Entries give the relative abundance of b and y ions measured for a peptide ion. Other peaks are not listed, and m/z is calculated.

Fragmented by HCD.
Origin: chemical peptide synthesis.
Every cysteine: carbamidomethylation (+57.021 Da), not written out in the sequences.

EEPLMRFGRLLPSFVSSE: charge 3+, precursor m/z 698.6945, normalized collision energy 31
148.060	789	y(1)+
235.092	999	y(2)+
259.092	110	b(2)+
322.124	320	y(3)+
421.193	30	y(4)+
671.869	120	b(11)++
720.395	20	b(12)++
763.911	280	b(13)++
813.427	40	y(14)++
837.445	979	b(14)++
886.979	979	b(15)++
918.495	629	y(16)++
930.495	699	b(16)++
974.011	230	b(17)++

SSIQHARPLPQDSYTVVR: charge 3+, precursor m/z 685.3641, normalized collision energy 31
175.071	80	b(2)+
175.119	140	y(1)+
274.187	20	y(2)+
288.155	60	b(3)+
373.256	30	y(3)+
390.709	100	b(7)++
416.214	30	b(4)+
439.236	50	b(8)++
474.303	70	y(4)+
495.778	120	b(9)++
532.772	200	y(9)++
544.304	30	b(10)++
553.273	60	b(5)+
608.333	40	b(11)++
624.310	30	b(6)+
637.367	70	y(5)+
637.841	10	y(11)++
665.847	60	b(12)++
709.363	30	b(13)++
715.891	160	y(12)++
724.399	270	y(6)+
751.410	460	y(13)++
780.411	50	b(7)+
790.894	10	b(14)++
819.939	999	y(14)++
839.426	210	y(7)+
841.418	30	b(15)++
883.968	569	y(15)++
940.510	110	y(16)++
967.484	80	y(8)+
990.548	90	b(9)+
1064.537	210	y(9)+
1177.621	10	y(10)+
1274.674	80	y(11)+

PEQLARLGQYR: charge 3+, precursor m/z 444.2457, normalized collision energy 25
175.119	20	y(1)+
227.103	190	b(2)+
348.195	30	b(6)++
355.161	60	b(3)+
396.727	20	y(6)++
432.246	110	y(7)++
468.245	10	b(4)+
488.788	220	y(8)++
523.262	30	y(4)+
552.817	999	y(9)++
617.339	919	y(10)++
636.346	20	y(5)+

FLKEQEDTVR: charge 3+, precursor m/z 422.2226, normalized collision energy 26
175.119	100	y(1)+
261.160	80	b(2)+
274.187	90	y(2)+
375.235	250	y(3)+
445.716	30	b(7)++
490.262	400	y(4)+
502.754	999	y(8)++
518.297	10	b(4)+
559.296	689	y(9)++
619.305	160	y(5)+
646.356	60	b(5)+
747.363	140	y(6)+
876.406	350	y(7)+

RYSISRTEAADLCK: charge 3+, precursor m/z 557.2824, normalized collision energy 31
147.113	156	y(1)+
307.143	125	y(2)+
420.228	125	y(3)+
497.259	31	b(8)++
568.296	31	b(10)++
625.810	999	b(11)++
682.352	312	b(12)++
762.367	187	b(13)++

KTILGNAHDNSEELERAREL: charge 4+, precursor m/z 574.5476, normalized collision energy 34
132.102	37	y(1)+
230.150	75	b(2)+
322.696	75	y(5)++
343.234	25	b(3)+
387.217	37	y(6)++
418.243	25	b(8)++
443.759	137	y(7)++
456.318	25	b(4)+
475.756	25	b(9)++
488.283	62	y(4)+
508.280	112	y(8)++
532.778	25	b(10)++
533.257	387	y(13)+++
551.269	25	b(15)+++
556.936	112	y(14)+++
572.801	25	y(9)++
594.950	112	y(15)+++
613.958	775	y(16)+++
616.318	87	y(10)++
627.382	50	b(6)+
644.384	25	y(5)+
651.652	999	y(17)+++
673.339	487	y(11)++
689.347	350	y(18)+++
698.420	50	b(7)+
705.336	25	b(13)++
723.029	287	y(19)+++
730.852	737	y(12)++
799.382	450	y(13)++
826.400	25	b(15)++
834.900	200	y(14)++
891.922	100	y(15)++
920.433	600	y(16)++
976.975	412	y(17)++

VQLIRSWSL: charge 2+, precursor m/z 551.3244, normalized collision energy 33
132.102	70	y(1)+
219.134	90	y(2)+
228.134	340	b(2)+
341.218	50	b(3)+
405.213	10	y(3)+
610.404	30	b(5)+
648.346	120	y(5)+
697.436	30	b(6)+
761.430	320	y(6)+
874.515	999	y(7)+
883.515	60	b(7)+
970.547	40	b(8)+
1002.573	130	y(8)+

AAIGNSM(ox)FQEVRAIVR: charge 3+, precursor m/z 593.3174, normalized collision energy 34
143.081	114	b(2)+
175.119	143	y(1)+
256.166	43	b(3)+
313.187	29	b(4)+
357.243	71	y(6)++
421.764	29	y(7)++
458.309	29	y(4)+
485.793	57	y(8)++
559.327	171	y(9)++
632.845	114	y(10)++
676.361	200	y(11)++
713.478	14	y(6)+
733.383	214	y(12)++
752.882	57	b(14)++
761.893	999	y(13)++
818.435	157	y(14)++

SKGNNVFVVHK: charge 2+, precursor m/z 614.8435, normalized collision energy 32
147.113	589	y(1)+
216.134	609	b(2)+
273.156	80	b(3)+
284.172	999	y(2)+
383.240	360	y(3)+
387.199	90	b(4)+
482.309	220	y(4)+
501.242	50	b(5)+
507.280	50	y(9)++
541.791	160	b(10)++
571.327	200	y(10)++
600.310	180	b(6)+
629.377	470	y(5)+
728.445	140	y(6)+
747.378	70	b(7)+
842.488	140	y(7)+
846.447	260	b(8)+
945.515	380	b(9)+
956.531	150	y(8)+
1013.553	919	y(9)+
1082.574	80	b(10)+

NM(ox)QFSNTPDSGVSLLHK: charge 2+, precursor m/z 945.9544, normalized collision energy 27
262.086	360	b(2)+
284.172	220	y(2)+
390.144	320	b(3)+
537.213	250	b(4)+
597.372	240	y(5)+
624.245	60	b(5)+
696.440	70	y(6)+
738.288	70	b(6)+
815.415	180	y(15)++
839.335	250	b(7)+
840.494	170	y(8)+
872.902	70	b(16)++
888.933	90	y(16)++
1052.573	999	y(10)+
1153.621	290	y(11)+
1267.664	250	y(12)+
1354.696	420	y(13)+
1501.765	270	y(14)+

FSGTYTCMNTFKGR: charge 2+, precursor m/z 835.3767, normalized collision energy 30
175.119	50	y(1)+
232.140	320	y(2)+
235.108	180	b(2)+
360.235	150	y(3)+
393.177	120	b(4)+
507.304	150	y(4)+
557.760	110	y(9)++
608.352	60	y(5)+
639.292	310	y(10)++
689.816	210	y(11)++
718.326	420	y(12)++
722.394	250	y(6)+
761.842	350	y(13)++
853.435	310	y(7)+
1013.466	679	y(8)+
1114.513	999	y(9)+
1277.577	430	y(10)+
1435.646	60	y(12)+